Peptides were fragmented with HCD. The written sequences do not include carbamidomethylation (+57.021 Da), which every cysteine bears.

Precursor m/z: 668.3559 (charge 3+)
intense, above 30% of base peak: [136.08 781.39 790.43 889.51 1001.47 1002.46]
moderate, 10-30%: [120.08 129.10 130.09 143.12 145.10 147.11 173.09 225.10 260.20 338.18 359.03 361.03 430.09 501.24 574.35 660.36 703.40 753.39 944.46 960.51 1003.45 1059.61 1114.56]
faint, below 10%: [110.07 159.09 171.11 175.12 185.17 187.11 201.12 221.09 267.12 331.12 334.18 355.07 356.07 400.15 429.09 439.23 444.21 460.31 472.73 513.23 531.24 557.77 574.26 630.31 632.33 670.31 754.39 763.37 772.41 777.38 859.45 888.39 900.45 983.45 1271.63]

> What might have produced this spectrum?
#1 SHITGGDIYGIVSENSLIK: 99%

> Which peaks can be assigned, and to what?
110.07 imm H | 129.10 y(1)-H2O | 130.09 y(1)-NH3 | 136.08 imm Y | 143.12 int(GI-CO) | 147.11 y(1) | 171.11 int(GI) | 187.11 int(VS) | 201.12 int(SL) | 221.09 int(YG) | 225.10 b(2) | 260.20 y(2) | 331.12 int(SEN) | 334.18 int(IYG) | 338.18 b(3) | 439.23 b(4) | 460.31 y(4) | 472.73 b(9)²⁺ | 501.24 b(10)²⁺ | 557.77 b(11)²⁺ | 574.35 y(5) | 703.40 y(6) | 753.39 a(8) | 763.37 b(8)-H2O | 772.41 y(7)-H2O | 781.39 b(8) | 790.43 y(7) | 889.51 y(8) | 944.46 b(9) | 983.45 b(10)-H2O | 1001.47 b(10) | 1059.61 y(10) | 1114.56 b(11)

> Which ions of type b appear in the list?
b2, b3, b4, b8, b9, b10 and b11.